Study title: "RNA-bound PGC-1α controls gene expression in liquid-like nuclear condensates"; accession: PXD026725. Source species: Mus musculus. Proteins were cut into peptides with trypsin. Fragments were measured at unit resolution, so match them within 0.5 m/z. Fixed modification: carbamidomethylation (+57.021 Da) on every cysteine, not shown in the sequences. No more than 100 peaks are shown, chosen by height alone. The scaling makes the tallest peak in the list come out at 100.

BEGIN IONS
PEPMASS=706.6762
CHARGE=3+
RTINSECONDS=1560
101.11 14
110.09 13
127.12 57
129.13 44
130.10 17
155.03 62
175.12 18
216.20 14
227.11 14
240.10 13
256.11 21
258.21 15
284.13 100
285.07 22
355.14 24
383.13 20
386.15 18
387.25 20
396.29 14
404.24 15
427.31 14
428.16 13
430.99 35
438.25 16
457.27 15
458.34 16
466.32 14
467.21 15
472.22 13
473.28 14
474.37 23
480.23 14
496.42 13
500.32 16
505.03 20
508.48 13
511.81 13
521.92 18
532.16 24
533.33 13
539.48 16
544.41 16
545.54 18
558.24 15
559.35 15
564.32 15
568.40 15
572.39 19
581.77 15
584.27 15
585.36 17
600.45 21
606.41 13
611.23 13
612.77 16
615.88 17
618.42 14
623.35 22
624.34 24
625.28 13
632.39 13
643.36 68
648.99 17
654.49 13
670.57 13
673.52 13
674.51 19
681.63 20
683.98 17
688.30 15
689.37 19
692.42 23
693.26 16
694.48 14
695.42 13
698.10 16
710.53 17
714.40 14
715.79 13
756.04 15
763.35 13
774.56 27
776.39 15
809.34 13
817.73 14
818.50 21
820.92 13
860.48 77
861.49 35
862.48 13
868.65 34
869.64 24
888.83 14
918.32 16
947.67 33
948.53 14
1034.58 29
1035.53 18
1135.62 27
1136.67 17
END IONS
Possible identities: {"GPEVTSQGVQTSSPACKQEK": "99%"}
Modifications: only the fixed ones
Elemental formula: C86H144N26O34S
Share of listed intensity explained: 37%
Protein's organism: Mus musculus
Neutral mass: 2117.007 Da
Assigned peaks: 284.13 = b(3) | 860.48 = y(7) | 155.03 = b(2) | 127.12 = a(2) | 129.13 = y(1)-H2O | 430.99 = y(7)^2 | 861.49 = y(7) 13C | 868.65 = y(16)^2 | 947.67 = y(8) | 1034.58 = y(9) | 1135.62 = y(10) | 774.56 = y(14)^2 | 692.42 = y(5) | 387.25 = y(3)-NH3 | 1035.53 = y(9) 13C | 710.53 = y(13)^2 | 1136.67 = y(10) 13C | 568.40 = y(10)^2 | 258.21 = y(2)-H2O | 404.24 = y(3) | 466.32 = b(5)-H2O | 948.53 = y(8) 13C | 632.39 = y(11)^2 | 763.35 = y(6)